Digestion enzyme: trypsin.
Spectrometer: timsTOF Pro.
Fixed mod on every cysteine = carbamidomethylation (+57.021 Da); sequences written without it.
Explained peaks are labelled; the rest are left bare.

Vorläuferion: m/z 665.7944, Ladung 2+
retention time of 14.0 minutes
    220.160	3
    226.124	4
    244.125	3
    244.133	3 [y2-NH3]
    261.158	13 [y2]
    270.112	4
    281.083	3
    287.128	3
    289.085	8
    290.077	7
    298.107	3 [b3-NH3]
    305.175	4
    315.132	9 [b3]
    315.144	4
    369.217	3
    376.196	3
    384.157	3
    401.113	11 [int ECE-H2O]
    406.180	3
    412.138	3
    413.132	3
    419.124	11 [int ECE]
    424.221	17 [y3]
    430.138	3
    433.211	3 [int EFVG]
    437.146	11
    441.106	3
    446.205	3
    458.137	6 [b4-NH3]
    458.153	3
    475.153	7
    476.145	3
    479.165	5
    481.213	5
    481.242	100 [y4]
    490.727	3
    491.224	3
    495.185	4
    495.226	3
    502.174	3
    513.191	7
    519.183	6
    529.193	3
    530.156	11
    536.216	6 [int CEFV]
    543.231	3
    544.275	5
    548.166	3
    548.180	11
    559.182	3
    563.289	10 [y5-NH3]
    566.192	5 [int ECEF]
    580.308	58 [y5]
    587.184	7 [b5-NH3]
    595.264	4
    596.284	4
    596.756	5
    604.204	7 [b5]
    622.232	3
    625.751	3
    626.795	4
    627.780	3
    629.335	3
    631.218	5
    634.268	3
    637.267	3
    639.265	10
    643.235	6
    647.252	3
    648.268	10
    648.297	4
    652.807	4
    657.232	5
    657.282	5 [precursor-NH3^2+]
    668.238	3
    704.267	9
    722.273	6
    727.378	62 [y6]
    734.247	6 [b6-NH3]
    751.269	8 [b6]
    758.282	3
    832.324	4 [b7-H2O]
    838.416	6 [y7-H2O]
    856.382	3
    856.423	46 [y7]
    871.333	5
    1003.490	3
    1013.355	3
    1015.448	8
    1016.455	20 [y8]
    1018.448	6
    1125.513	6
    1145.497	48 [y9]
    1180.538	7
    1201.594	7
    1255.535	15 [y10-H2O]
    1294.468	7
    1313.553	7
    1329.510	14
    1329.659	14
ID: GQECEFVGYNK
Probability: 0.99
Runners-up: n/a
Modified residues: only the fixed ones | Elemental formula: C57H83N15O20S | Calculated monoisotopic mass: 1329.5660 Da | Mass error: +6.2 ppm | Share of listed intensity explained: 57%